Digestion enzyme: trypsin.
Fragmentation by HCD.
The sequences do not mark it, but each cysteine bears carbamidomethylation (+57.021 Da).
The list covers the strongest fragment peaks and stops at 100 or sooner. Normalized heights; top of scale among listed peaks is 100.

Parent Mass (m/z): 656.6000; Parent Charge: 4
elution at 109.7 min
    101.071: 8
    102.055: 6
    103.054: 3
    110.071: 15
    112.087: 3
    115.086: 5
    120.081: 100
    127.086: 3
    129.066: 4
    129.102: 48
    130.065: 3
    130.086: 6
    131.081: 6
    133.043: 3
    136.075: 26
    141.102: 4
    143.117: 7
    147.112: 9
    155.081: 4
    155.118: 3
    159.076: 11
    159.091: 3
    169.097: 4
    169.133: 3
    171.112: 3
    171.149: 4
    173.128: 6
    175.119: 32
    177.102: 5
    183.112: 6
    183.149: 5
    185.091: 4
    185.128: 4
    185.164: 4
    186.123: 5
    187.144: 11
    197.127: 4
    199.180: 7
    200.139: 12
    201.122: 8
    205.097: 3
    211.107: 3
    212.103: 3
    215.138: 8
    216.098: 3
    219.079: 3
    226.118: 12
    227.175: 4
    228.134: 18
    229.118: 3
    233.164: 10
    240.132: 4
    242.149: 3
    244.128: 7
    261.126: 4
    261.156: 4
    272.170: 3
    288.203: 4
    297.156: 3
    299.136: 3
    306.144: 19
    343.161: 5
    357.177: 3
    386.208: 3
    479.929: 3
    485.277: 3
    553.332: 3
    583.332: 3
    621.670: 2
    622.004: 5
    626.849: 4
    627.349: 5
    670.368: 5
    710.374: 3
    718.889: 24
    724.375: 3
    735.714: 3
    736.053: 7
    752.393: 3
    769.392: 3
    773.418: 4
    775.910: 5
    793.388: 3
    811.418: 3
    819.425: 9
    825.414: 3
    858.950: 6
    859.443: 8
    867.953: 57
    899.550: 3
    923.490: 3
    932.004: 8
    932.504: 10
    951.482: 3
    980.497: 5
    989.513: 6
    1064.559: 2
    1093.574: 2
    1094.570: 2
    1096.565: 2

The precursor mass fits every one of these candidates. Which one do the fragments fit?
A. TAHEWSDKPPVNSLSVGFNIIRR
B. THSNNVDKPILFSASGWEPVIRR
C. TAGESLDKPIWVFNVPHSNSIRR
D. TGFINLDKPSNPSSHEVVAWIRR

Option: D; peptide: TGFINLDKPSNPSSHEVVAWIRR. Matched fragment ions of the b and y series: 2 for A, 1 for B, 1 for C and 16 for D.

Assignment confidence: very high
Ion assignments: 102.055 (immonium E) | 110.071 (immonium H) | 112.087 (immonium R-NH3) | 120.081 (immonium F) | 131.081 (a2) | 143.117 (VA-CO internal) | 159.076 (b2) | 159.091 (immonium W) | 171.112 (VA internal) | 175.119 (y1) | 177.102 (GF-CO internal) | 185.091 (PS internal) | 200.139 (IN-CO internal) | 201.122 (LD-CO internal) | 205.097 (GF internal) | 212.103 (NP internal) | 228.134 (IN internal) | 229.118 (LD internal) | 244.128 (DK internal) | 299.136 (PSN internal) | 306.144 (b3) | 343.161 (NLD internal) | 583.332 (y9++) | 621.670 (y16+++) | 622.004 (y16+++ isotope) | 626.849 (y10++) | 627.349 (y10++ isotope) | 670.368 (y11++) | 710.374 (y12-NH3++) | 718.889 (y12++) | 735.714 (y19+++) | 736.053 (y19+++ isotope) | 773.418 (y20+++) | 775.910 (y13++) | 819.425 (y14++) | 858.950 (y15-H2O++) | 859.443 (y15-NH3++) | 867.953 (y15++) | 899.550 (y7) | 923.490 (y16-NH3++) | 932.004 (y16++) | 932.504 (y16++ isotope) | 989.513 (y17++) | 1094.570 (y19-NH3++)